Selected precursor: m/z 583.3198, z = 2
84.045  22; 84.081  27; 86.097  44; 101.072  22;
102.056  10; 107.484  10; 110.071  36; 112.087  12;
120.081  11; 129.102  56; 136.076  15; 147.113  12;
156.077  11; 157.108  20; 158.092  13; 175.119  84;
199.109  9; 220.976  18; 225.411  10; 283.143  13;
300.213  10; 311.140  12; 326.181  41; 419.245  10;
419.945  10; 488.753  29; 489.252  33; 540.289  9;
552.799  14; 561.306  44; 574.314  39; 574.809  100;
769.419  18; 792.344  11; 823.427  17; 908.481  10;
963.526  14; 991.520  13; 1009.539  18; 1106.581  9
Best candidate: RTYSLTTPAR
Chance of being right: 90%
Formula: C50H84N16O16; Monoisotopic mass: 1164.6251 Da; Error: -0.1 ppm; Explained intensity: 49%; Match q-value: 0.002
Assignments: 574.809 parent-NH3++; 175.119 y1+; 86.097 immonium L/I; 326.181 y3-NH3+; 574.314 parent-H2O++; 157.108 y1-H2O+; 1009.539 y9+; 823.427 b7+; 136.076 immonium Y; 963.526 a9+; 991.520 b9+; 158.092 y1-NH3+; 112.087 immonium R-NH3; 908.481 y8+; 199.109 int(TP)

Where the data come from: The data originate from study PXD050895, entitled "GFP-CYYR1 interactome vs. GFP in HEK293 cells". Sample origin: Homo sapiens. Sample details: strain: HEK293; material: cell lysate; extract: GFP-Trap affinity pull-down. Proteins were proteolysed with trypsin. The peptide ions were fragmented by HCD; the mass spectrometer was Q Exactive HF-X.